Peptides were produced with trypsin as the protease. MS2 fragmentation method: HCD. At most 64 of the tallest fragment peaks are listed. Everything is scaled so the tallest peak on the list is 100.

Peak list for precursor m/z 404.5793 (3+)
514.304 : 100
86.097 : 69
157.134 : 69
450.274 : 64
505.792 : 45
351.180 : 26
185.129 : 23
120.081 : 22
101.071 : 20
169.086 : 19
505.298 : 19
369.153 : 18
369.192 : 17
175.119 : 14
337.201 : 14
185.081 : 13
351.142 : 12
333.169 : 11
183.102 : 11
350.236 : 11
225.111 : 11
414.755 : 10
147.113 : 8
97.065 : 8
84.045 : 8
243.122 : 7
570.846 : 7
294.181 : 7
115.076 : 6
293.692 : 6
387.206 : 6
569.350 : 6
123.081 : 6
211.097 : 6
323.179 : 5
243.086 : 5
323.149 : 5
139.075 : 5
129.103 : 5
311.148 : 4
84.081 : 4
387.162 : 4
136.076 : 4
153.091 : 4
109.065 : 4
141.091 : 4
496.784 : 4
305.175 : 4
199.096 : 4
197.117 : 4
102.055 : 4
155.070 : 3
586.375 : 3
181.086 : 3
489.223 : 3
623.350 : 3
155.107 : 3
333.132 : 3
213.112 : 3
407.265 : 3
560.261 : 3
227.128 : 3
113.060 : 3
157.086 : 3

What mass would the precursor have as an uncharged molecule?
It comes to 1210.716 Da, via (m/z − 1.00728) × 3.

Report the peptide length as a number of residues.
It contains 11 residues.

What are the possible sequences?
ALQAEIAALRR 99%

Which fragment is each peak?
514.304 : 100 [y9++]
86.097 : 69 [immonium L/I]
157.134 : 69 [a2]
450.274 : 64 [y8++]
505.792 : 45 [y9-NH3++]
351.180 : 26 [?]
185.129 : 23 [b2]
120.081 : 22 [?]
101.071 : 20 [immonium Q]
169.086 : 19 [?]
505.298 : 19 [y9-H2O++]
369.153 : 18 [?]
369.192 : 17 [?]
175.119 : 14 [y1]
337.201 : 14 [?]
185.081 : 13 [?]
351.142 : 12 [?]
333.169 : 11 [?]
183.102 : 11 [?]
350.236 : 11 [y6++]
225.111 : 11 [?]
414.755 : 10 [y7++]
147.113 : 8 [?]
97.065 : 8 [?]
84.045 : 8 [immonium E-H2O]
243.122 : 7 [?]
570.846 : 7 [y10++]
294.181 : 7 [?]
115.076 : 6 [?]
293.692 : 6 [y5++]
387.206 : 6 [?]
569.350 : 6 [y5-NH3]
123.081 : 6 [?]
211.097 : 6 [?]
323.179 : 5 [?]
243.086 : 5 [?]
323.149 : 5 [?]
139.075 : 5 [?]
129.103 : 5 [?]
311.148 : 4 [?]
84.081 : 4 [?]
387.162 : 4 [?]
136.076 : 4 [?]
153.091 : 4 [?]
109.065 : 4 [?]
141.091 : 4 [?]
496.784 : 4 [?]
305.175 : 4 [?]
199.096 : 4 [?]
197.117 : 4 [?]
102.055 : 4 [immonium E]
155.070 : 3 [?]
586.375 : 3 [y5]
181.086 : 3 [?]
489.223 : 3 [?]
623.350 : 3 [?]
155.107 : 3 [?]
333.132 : 3 [?]
213.112 : 3 [?]
407.265 : 3 [?]
560.261 : 3 [?]
227.128 : 3 [?]
113.060 : 3 [?]
157.086 : 3 [?]

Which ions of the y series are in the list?
y1, y5, y6, y7, y8, y9 and y10.

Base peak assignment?
Identity of m/z 514.304: y9++ - the last 9 residues (QAEIAALRR), charge 2+.

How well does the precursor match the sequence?
The deviation from the calculated m/z of 404.5788 is +1.2 ppm.